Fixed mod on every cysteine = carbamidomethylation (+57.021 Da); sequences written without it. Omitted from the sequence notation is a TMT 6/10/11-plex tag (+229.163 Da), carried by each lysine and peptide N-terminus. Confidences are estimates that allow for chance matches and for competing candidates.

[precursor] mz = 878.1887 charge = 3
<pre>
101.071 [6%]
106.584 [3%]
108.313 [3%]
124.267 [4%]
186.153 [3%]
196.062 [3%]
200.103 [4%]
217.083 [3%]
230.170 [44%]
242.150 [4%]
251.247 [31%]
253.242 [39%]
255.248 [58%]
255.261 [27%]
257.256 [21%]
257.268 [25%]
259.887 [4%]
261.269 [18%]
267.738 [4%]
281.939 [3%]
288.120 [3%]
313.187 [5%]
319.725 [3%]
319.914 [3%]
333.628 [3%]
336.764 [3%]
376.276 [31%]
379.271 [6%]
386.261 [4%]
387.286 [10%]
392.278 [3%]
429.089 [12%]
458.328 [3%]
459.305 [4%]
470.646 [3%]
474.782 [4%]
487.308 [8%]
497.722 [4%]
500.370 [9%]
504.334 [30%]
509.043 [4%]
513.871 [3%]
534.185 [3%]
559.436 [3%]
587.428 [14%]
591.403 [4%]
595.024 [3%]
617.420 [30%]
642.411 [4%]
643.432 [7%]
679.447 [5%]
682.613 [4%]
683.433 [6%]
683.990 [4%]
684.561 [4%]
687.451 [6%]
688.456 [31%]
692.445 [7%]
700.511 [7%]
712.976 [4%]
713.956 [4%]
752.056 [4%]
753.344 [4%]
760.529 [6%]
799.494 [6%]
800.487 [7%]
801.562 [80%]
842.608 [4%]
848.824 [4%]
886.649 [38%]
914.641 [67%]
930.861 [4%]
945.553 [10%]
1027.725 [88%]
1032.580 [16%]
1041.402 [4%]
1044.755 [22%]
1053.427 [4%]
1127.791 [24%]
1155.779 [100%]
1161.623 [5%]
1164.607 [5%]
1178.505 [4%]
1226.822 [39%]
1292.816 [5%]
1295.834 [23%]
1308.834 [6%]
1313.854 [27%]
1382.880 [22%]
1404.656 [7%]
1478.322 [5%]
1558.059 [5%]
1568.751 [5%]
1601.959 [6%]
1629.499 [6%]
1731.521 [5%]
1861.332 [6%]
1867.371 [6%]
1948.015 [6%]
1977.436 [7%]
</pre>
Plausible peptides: {"KLTLLQASSAESEQALQK": "almost certain"}
PTMs: only the fixed ones; Backbone bonds with an ion: 15 of 17; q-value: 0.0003; Residues whose order the peaks leave open: S9-A10, E13-Q14
Peak identities: 1155.779 b6, 1027.725 b5, 801.562 b3, 914.641 b4, 230.170 tag ion, 1226.822 b7, 886.649 a4, 688.456 y4, 376.276 y1, 504.334 y2, 617.420 y3, 1313.854 b8, 1127.791 a6, 1295.834 b8-H2O, 1382.880 b9-H2O, 1032.580 y7, 587.428 b1, 945.553 y6, 487.308 y2-NH3, 700.511 b2, 799.494 y5-NH3, 101.071 Imm-Q, 1161.623 y8, 313.187 int LQA, 200.103 int QA, 242.150 int LQ, 559.436 a1, 217.083 int ES, 288.120 int SAE, 392.278 b3-H2O 2+

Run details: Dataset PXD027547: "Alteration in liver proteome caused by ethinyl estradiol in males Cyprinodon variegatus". Material from Cyprinodon variegatus was analysed. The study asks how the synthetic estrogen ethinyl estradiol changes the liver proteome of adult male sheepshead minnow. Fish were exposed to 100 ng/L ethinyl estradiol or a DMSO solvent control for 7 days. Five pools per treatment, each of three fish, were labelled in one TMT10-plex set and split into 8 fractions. For digestion, trypsin was used. MS instrument: LTQ Orbitrap Elite.